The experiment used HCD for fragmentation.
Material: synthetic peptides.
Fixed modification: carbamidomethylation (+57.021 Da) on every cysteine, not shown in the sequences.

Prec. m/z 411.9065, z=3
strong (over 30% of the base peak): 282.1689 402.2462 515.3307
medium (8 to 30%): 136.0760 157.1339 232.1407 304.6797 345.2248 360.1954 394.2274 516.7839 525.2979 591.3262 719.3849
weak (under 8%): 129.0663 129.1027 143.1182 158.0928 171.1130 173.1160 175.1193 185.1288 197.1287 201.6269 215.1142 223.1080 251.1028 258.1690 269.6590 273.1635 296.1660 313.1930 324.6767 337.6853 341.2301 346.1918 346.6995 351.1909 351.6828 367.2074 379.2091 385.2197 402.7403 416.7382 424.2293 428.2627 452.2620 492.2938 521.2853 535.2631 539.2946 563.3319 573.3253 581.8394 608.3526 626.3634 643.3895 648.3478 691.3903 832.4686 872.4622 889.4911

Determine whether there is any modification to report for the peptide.
No, none to report.

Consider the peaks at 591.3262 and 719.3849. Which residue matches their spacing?
A difference of 128.0587 is observed; it matches glutamine (Q), residue mass 128.0586.

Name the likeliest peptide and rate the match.
ALRSYQLGIGR (near certain, 99%)

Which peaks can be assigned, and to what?
* 136.0760 = immonium Y
* 143.1182 = int(LG-CO)
* 157.1339 = a2
* 158.0928 = y1-NH3
* 171.1130 = int(LG)
* 173.1160 = y3²⁺
* 175.1193 = y1
* 185.1288 = b2
* 201.6269 = y4²⁺
* 215.1142 = y2-NH3
* 223.1080 = int(SY-CO)
* 232.1407 = y2
* 251.1028 = int(SY)
* 258.1690 = y5²⁺
* 296.1660 = b5²⁺
* 341.2301 = b3
* 345.2248 = y3
* 351.1909 = b6-H2O²⁺
* 351.6828 = b6-NH3²⁺
* 360.1954 = b6²⁺
* 385.2197 = y4-NH3
* 402.2462 = y4
* 416.7382 = b7²⁺
* 428.2627 = b4
* 515.3307 = y5
* 516.7839 = y9-NH3²⁺
* 525.2979 = y9²⁺
* 535.2631 = int(RSYQ)
* 563.3319 = a5
* 581.8394 = y10²⁺
* 591.3262 = b5
* 626.3634 = y6-NH3
* 643.3895 = y6
* 691.3903 = a6
* 719.3849 = b6
* 832.4686 = b7
* 872.4622 = b8-NH3
* 889.4911 = b8

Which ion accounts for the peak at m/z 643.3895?
m/z 643.3895 is due to y6, that is, the last 6 residues (QLGIGR), charge 1+.